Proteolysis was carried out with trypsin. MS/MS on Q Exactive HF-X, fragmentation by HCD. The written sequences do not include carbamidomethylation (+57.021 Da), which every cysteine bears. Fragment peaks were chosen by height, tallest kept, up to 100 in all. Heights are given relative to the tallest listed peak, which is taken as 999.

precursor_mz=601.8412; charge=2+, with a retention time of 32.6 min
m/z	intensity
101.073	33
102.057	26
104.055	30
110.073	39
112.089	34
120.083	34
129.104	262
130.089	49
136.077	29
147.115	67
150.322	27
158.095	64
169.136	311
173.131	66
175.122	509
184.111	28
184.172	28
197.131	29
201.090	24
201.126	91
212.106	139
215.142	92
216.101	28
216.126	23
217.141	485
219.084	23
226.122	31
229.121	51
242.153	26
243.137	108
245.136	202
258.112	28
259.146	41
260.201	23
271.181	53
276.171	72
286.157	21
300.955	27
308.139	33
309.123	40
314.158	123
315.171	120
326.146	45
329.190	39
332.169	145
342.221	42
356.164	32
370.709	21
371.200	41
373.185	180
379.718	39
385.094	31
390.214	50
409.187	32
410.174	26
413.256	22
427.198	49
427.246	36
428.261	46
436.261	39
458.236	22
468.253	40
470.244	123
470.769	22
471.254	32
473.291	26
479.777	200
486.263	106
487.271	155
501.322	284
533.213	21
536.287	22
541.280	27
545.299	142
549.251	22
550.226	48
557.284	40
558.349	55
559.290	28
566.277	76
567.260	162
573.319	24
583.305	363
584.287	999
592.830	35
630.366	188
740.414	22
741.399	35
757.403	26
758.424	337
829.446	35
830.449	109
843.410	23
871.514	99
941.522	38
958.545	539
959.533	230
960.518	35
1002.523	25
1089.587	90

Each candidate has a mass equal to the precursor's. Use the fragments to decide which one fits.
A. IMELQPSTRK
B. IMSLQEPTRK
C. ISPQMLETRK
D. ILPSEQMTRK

Option B, IMSLQEPTRK. Ion matches (b and y): 6 for A, 13 for B, 6 for C and 3 for D.

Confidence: 99%
Peak labels:
101.073  imm. Q
102.057  imm. E
104.055  imm. M
112.089  imm. R-NH3
129.104  y1-H2O
130.089  y1-NH3
147.115  y1
217.141  a2
245.136  b2
314.158  b3-H2O
329.190  int(SLQ)
332.169  b3
370.709  y6-H2O 2+
371.200  y6-NH3 2+
379.718  y6 2+
427.246  b4-H2O
436.261  y7 2+
458.236  int(SLQE)
468.253  int(LQEP)
470.769  y8-H2O 2+
479.777  y8 2+
501.322  y4
536.287  y9-H2O 2+
545.299  y9 2+
573.319  b5
592.830  p-H2O 2+
630.366  y5
740.414  y6-H2O
741.399  y6-NH3
758.424  y6
871.514  y7
941.522  y8-NH3
958.545  y8
1089.587  y9